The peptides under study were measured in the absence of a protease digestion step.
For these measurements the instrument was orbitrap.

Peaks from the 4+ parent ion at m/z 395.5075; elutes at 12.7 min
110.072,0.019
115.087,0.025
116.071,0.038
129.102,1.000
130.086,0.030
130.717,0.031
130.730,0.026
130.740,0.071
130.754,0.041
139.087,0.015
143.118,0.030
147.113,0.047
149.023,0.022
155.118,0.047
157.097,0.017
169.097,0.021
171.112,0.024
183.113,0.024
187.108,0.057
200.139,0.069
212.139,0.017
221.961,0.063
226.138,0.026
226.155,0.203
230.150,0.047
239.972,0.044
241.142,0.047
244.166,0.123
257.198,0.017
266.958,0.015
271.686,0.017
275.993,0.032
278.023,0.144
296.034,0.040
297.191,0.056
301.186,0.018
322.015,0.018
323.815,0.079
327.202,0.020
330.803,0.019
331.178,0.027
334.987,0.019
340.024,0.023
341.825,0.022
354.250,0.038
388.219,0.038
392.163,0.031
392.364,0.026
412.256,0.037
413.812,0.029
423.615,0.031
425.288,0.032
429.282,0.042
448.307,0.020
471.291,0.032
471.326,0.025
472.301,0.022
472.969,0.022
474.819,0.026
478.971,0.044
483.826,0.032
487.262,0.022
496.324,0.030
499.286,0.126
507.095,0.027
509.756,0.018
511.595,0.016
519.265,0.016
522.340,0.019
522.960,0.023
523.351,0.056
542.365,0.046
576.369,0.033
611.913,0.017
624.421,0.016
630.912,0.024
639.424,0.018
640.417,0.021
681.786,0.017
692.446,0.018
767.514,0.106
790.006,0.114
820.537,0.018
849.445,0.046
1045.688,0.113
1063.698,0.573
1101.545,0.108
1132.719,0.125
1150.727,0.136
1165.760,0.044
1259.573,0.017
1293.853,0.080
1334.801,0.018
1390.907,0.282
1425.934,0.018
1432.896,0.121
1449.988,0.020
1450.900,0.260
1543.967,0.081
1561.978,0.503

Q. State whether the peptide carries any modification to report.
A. No, none.

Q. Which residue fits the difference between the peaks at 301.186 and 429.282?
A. A residue mass of 128.095, that of lysine (K), matches the observed gap of 128.096.

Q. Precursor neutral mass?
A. 1578.001 Da, which is the difference m/z − 1.00728 multiplied by 4.

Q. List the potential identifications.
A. KATKSPAKPKAVKPK
Certainty: 99%

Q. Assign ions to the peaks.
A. 147.113 -> y1, 244.166 -> y2, 471.326 -> y4, 542.365 -> y5, 271.686 -> y5(2+), 767.514 -> y7, 448.307 -> y8(2+), 483.826 -> y9(2+), 1063.698 -> y10, 1150.727 -> y11, 1450.900 -> y14, 200.139 -> b2, 301.186 -> b3, 429.282 -> b4, 1432.896 -> b14, 129.102 -> y1-H2O, 130.086 -> y1-NH3, 226.155 -> y2-H2O, 354.250 -> y3-H2O, 1132.719 -> y11-H2O, 630.912 -> y12-H2O(2+), 183.113 -> b2-NH3, 412.256 -> b4-NH3, 499.286 -> b5-NH3, 790.006 -> precursor(2+), 297.191 -> int PAK, 388.219 -> int ATKS, 425.288 -> int AKPK, 522.340 -> int PAKPK

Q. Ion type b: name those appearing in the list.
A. b2, b3, b4 and b14.

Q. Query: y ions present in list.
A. y1, y2, y4, y5, y7, y8, y9, y10, y11 and y14.

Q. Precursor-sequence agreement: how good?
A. With a calculated m/z of 395.5068, the error comes to +1.8 ppm.

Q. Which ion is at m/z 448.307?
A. Peak at m/z 448.307, assigned y8(2+): the last 8 residues (KPKAVKPK), charge 2+.